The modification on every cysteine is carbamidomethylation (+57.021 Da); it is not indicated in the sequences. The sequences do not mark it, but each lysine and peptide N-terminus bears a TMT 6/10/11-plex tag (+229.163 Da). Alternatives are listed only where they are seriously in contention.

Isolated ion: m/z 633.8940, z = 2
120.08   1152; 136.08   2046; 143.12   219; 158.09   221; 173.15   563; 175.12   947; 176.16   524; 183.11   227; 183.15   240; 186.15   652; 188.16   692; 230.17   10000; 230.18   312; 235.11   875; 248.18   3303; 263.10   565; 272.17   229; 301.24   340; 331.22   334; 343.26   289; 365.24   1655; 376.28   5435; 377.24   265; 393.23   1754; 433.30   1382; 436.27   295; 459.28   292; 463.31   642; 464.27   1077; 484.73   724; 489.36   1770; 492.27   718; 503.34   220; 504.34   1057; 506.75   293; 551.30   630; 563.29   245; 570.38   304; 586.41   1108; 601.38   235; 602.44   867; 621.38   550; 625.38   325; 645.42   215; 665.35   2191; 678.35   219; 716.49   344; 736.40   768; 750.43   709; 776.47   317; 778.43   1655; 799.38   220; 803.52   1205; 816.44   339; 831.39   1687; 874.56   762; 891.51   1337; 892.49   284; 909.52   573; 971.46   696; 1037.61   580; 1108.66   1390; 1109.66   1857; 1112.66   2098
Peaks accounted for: 376.28 -> y(1) | 489.36 -> y(2) | 602.44 -> y(3) | 716.49 -> y(4) | 803.52 -> y(5) | 874.56 -> y(6) | 393.23 -> b(1) | 464.27 -> b(2) | 551.30 -> b(3) | 665.35 -> b(4) | 778.43 -> b(5) | 891.51 -> b(6) | 365.24 -> a(1) | 436.27 -> a(2) | 750.43 -> a(5) | 625.38 -> precursor-NH3++ | 136.08 -> immonium Y | 230.17 -> cleaved tag
Best match: YASNLLK
How sure: 99%
Also possible: none
Mods: only the fixed ones | Chemical formula: C53[13C]8H101N11[15N]2O15 | Calculated monoisotopic mass: 1265.7749 Da | Bonds covered: 6 of 6 | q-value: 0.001 | Protein match: Segment polarity protein dishevelled homolog DVL-3 (DVL3, Q92997) | Organism: Homo sapiens

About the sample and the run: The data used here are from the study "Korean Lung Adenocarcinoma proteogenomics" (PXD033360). Source species: Homo sapiens. Sample details: material: lung tissue; clinical group: never-smoker lung adenocarcinoma without EGFR or ALK alteration; extract: tryptic peptides, high-pH reversed-phase fraction, global proteome; fraction: 19. Enzyme: trypsin. Measured on Q Exactive (HCD).